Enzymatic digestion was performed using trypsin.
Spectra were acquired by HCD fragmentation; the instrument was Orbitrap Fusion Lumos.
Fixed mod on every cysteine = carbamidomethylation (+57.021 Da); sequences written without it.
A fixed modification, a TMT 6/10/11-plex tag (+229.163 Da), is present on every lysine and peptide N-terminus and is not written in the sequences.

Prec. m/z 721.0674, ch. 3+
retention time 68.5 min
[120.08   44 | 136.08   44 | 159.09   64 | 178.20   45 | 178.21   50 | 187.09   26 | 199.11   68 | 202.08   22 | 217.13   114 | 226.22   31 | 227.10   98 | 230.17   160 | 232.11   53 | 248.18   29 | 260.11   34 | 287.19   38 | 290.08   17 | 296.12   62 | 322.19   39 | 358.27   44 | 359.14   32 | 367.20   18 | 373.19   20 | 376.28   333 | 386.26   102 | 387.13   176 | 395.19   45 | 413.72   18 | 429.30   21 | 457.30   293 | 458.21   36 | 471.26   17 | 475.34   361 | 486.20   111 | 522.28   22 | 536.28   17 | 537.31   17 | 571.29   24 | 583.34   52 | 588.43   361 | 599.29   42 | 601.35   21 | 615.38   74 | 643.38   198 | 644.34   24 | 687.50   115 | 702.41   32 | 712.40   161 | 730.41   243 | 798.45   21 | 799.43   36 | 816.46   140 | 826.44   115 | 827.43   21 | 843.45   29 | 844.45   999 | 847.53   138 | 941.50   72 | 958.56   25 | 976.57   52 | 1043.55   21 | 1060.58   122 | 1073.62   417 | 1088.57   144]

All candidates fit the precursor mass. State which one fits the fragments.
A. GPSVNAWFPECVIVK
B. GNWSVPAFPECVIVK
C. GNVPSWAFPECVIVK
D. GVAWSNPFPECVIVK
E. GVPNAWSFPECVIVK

The answer is GVAWSNPFPECVIVK, option D. Tally of matched b and y ions: 11 for A, 11 for B, 11 for C, 16 for D and 12 for E.

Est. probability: 99%
Peak identities: y(1) at 376.28; y(2) at 475.34; y(3) at 588.43; y(4) at 687.50; y(5) at 847.53; y(6) at 976.57; y(7) at 1073.62; y(7)++ at 537.31; b(1) at 287.19; b(2) at 386.26; b(3) at 457.30; b(4) at 643.38; b(5) at 730.41; b(6) at 844.45; b(7) at 941.50; b(8) at 1088.57; y(6)-H2O at 958.56; b(5)-H2O at 712.40; b(6)-H2O at 826.44; b(6)-NH3 at 827.43; a(2) at 358.27; a(3) at 429.30; a(4) at 615.38; a(5) at 702.41; a(6) at 816.46; a(8) at 1060.58; int. PE-CO at 199.11; int. SN at 202.08; int. PE at 227.10; int. CV-CO at 232.11; int. CV at 260.11; int. EC at 290.08; int. CVI at 373.19; int. PEC at 387.13; int. PECV at 486.20; int. PECVI at 599.29; imm F at 120.08; imm W at 159.09; intact tag at 230.17